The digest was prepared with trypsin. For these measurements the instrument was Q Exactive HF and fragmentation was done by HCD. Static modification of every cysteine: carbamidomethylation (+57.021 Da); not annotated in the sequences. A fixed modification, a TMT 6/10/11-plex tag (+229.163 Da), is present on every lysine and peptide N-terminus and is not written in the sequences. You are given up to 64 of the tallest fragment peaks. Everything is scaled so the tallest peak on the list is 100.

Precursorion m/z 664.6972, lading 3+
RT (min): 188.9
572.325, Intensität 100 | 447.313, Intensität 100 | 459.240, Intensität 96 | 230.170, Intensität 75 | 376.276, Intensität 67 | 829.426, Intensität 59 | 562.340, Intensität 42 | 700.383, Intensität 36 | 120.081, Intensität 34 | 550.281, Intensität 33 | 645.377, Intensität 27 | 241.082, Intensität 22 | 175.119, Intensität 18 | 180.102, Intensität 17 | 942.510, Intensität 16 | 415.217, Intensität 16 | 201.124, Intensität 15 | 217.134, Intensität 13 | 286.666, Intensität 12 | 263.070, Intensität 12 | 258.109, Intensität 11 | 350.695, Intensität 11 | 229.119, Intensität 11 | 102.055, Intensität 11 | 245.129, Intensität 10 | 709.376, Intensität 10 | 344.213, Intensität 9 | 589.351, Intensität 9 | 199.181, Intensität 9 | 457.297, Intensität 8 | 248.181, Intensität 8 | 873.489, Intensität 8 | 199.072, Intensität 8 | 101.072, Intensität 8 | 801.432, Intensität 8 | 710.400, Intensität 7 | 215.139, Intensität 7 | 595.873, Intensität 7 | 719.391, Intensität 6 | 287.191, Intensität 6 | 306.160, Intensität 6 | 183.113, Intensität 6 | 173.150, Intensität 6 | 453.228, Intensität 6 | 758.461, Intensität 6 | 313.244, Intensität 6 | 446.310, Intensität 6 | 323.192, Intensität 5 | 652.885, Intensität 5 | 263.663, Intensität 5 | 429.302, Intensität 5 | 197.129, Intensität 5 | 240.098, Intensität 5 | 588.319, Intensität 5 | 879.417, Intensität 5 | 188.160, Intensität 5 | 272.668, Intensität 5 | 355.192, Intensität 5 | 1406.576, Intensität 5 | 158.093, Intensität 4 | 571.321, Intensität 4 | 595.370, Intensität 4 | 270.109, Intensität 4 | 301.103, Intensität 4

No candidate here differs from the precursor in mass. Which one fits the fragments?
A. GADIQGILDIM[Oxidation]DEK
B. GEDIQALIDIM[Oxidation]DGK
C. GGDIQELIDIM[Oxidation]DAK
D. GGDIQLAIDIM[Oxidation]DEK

C, sequence GGDIQELIDIM[Oxidation]DAK.

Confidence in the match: confident
Interpreted peaks: 376.276 -> y1, 447.313 -> y2, 562.340 -> y3, 709.376 -> y4, 355.192 -> y4++, 287.191 -> b1, 344.213 -> b2, 459.240 -> b3, 572.325 -> b4, 700.383 -> b5, 829.426 -> b6, 942.510 -> b7, 429.302 -> y2-H2O, 272.668 -> y3-H2O++, 645.377 -> y4-CH4SO, 323.192 -> y4-CH4SO++, 758.461 -> y5-CH4SO, 873.489 -> y6-CH4SO, 801.432 -> a6, 201.124 -> DI-CO internal, 229.119 -> DI internal, 240.098 -> QE-H2O internal, 258.109 -> QE internal, 263.070 -> M[Oxidation]D internal, 101.072 -> immonium Q, 102.055 -> immonium E, 230.170 -> whole tag
Further peaks fit a co-eluting peptide: GGLDFLKDDENINSQPFMR/4 at m/z 664.35, with 175.119 -> y1, 306.160 -> y2, 453.228 -> y3, 457.297 -> b3, 550.281 -> y4, 719.391 -> b5, 879.417 -> y7